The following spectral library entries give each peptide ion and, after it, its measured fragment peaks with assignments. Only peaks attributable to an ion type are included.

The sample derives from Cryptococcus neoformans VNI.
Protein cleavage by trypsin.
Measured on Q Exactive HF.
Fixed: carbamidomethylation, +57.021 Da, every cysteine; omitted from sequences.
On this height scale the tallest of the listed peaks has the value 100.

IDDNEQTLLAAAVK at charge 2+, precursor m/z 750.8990
72.081 6 Imm-V
84.081 3 Imm-K-NH3
86.097 100 Imm-L/I
87.056 4 Imm-N
88.040 3 Imm-D
129.102 7 y1-H2O
130.087 7 y1-NH3
147.113 27 y1
201.123 20 a2
229.118 30 b2
244.093 4 internal NE
246.181 18 y2
317.218 32 y3
344.144 14 b3
345.104 5 internal DDN
372.150 3 internal NEQ
388.255 31 y4
441.162 5 b4-NH3
458.188 9 b4
459.292 40 y5
474.146 10 internal DDNE
487.178 4 internal DNEQ
559.232 4 a5
570.205 9 b5-NH3
572.376 32 y6
587.232 13 b5
685.458 16 y7
698.264 4 b6-NH3
786.505 22 y8
914.567 8 y9
Match probability: 0.99

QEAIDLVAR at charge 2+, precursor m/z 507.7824
72.081 18 Imm-V
84.045 6 Imm-E-H2O
86.097 100 Imm-L/I
101.071 10 a1
102.055 3 Imm-E
157.133 10 internal AI-CO
171.113 2 internal VA
175.119 13 y1
185.128 6 internal AI
229.118 4 internal ID
230.114 11 a2
240.097 11 b2-H2O
241.081 11 b2-NH3
246.156 19 y2
258.108 13 b2
300.155 5 internal AID
311.135 5 b3-H2O
312.118 14 b3-NH3
329.144 7 b3
345.224 19 y3
424.217 2 b4-H2O
425.203 8 b4-NH3
458.308 27 y4
498.776 55 precursor-H2O 2+
539.245 7 b5-H2O
540.229 9 b5-NH3
573.335 75 y5
686.419 11 y6
757.454 17 y7
Match probability: 0.99

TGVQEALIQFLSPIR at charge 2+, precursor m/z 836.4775
70.066 40 Imm-P
72.081 71 Imm-V
86.097 100 Imm-L/I
101.071 16 Imm-Q
120.081 14 Imm-F
175.118 19 y1
201.123 15 internal LS
228.133 20 internal VQ
240.134 12 b3-H2O
258.108 14 internal QE
258.144 19 b3
385.255 70 y3
386.203 21 b4
472.287 99 y4
515.245 20 b5
568.272 13 b6-H2O
585.369 14 y5
586.282 18 b6
732.438 25 y6
Match probability: 0.99